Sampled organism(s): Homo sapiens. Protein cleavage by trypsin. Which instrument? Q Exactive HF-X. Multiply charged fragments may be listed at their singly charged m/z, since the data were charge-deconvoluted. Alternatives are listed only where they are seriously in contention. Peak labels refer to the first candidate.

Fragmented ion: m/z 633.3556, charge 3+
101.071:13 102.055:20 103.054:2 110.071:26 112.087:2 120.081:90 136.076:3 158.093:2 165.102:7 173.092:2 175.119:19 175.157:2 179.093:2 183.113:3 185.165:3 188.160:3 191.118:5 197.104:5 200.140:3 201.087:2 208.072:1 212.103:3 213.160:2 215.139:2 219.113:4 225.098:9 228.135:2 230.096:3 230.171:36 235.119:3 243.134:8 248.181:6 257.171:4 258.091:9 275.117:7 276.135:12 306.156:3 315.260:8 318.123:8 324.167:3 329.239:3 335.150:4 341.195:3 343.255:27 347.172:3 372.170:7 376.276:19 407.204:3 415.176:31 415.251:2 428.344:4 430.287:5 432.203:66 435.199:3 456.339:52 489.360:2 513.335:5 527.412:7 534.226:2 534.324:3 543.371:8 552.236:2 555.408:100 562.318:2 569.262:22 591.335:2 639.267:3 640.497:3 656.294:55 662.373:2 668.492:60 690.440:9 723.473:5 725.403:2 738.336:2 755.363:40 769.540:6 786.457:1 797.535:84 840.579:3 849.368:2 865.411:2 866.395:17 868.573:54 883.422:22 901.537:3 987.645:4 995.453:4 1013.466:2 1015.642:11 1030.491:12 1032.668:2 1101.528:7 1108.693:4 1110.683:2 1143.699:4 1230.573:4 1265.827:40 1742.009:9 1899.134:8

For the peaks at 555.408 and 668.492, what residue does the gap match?
The spacing of 113.084 matches leucine or isoleucine (L/I), whose residue mass is 113.084.

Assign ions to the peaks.
m/z 175.12: y1
m/z 335.15: y2
m/z 432.20: y3
m/z 569.26: y4
m/z 656.29: y5
m/z 755.36: y6
m/z 883.42: y7
m/z 1030.49: y8
m/z 1101.53: y9
m/z 1230.57: y10
m/z 343.26: b1
m/z 456.34: b2
m/z 555.41: b3
m/z 668.49: b4
m/z 797.54: b5
m/z 868.57: b6
m/z 1015.64: b7
m/z 1143.70: b8
m/z 158.09: y1-NH3
m/z 318.12: y2-NH3
m/z 415.18: y3-NH3
m/z 552.24: y4-NH3
m/z 639.27: y5-NH3
m/z 738.34: y6-NH3
m/z 865.41: y7-H2O
m/z 866.40: y7-NH3
m/z 1013.47: y8-NH3
m/z 315.26: a1
m/z 428.34: a2
m/z 527.41: a3
m/z 640.50: a4
m/z 769.54: a5
m/z 840.58: a6
m/z 987.65: a7
m/z 173.09: int EA-CO
m/z 185.17: int LV-CO
m/z 191.12: int AF-CO
m/z 197.10: int SH-CO
m/z 200.14: int QV-CO
m/z 201.09: int EA
m/z 213.16: int LV
m/z 215.14: int LE-CO
m/z 219.11: int AF
m/z 225.10: int SH
m/z 228.14: int QV
m/z 230.10: int PC(cam)-CO
m/z 235.12: int HP
m/z 243.13: int LE
m/z 258.09: int PC(cam)
m/z 276.14: int FQ
m/z 306.16: int VSH-H2O
m/z 324.17: int VSH
m/z 347.17: int AFQ
m/z 101.07: imm(Q)
m/z 102.06: imm(E)
m/z 110.07: imm(H)
m/z 112.09: imm(R-NH3)
m/z 120.08: imm(F)
m/z 230.17: tag ion

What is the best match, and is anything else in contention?
(tmt)-LLVLEAFQVSHPC(cam)R
Posterior probability: 99%

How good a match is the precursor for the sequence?
Calc. m/z 633.3555, error +0.2 ppm.